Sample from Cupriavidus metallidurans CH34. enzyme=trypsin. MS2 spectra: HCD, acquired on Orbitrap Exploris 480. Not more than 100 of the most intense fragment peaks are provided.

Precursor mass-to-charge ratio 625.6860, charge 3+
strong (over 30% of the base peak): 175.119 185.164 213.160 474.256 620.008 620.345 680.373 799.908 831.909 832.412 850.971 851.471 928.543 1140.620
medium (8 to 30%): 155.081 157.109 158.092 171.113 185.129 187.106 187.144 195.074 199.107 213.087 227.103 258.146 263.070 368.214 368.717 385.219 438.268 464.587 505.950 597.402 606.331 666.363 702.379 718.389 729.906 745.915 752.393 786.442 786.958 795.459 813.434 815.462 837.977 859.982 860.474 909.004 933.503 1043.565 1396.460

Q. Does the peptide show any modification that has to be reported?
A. Nope.

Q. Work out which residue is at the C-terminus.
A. R (arginine).

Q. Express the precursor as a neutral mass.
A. Subtract 1.00728 from the m/z and multiply the result by 3: 1874.036 Da.

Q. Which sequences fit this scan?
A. REVPPRPDLLGEVLER
Match probability: 99%
Other candidates: -

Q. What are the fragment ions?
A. 185.164 is int. VL-CO, 175.119 is y1, 474.256 is b8(2+), 620.345 is precursor-NH3(3+) M+1, 620.008 is precursor-NH3(3+), 928.543 is y8, 851.471 is y15-NH3(2+), 680.373 is b12(2+), 213.160 is int. VL, 1140.620 is y10, 850.971 is b15(2+), 745.915 is y13(2+), 729.906 is b13(2+), 171.113 is int. LG, 702.379 is y6, 859.982 is y15(2+), 158.092 is y1-NH3, 786.442 is b14(2+), 795.459 is y14(2+), 815.462 is y7, 718.389 is b6-NH3, 385.219 is b3, 368.214 is b6(2+), 213.087 is int. PD, 157.109 is y1-H2O, 1043.565 is y9